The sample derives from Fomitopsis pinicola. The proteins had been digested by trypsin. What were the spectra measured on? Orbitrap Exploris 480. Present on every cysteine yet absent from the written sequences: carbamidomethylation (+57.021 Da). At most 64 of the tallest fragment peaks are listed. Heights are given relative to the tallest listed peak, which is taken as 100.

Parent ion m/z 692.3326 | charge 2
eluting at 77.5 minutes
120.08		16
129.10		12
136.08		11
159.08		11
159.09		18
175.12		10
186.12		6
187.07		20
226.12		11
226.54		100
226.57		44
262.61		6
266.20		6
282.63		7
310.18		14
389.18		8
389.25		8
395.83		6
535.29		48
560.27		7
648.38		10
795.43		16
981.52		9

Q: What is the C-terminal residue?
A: Lysine [K].

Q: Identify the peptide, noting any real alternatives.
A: {"GETDWFLPQYK": "99%"}

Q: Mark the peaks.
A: y2 at 310.18, y4 at 535.29, y5 at 648.38, y6 at 795.43, y7 at 981.52, b2 at 187.07, y1-H2O at 129.10, a2 at 159.08, int(PQ) at 226.12, int(PQY) at 389.18, F immonium at 120.08, Y immonium at 136.08, W immonium at 159.09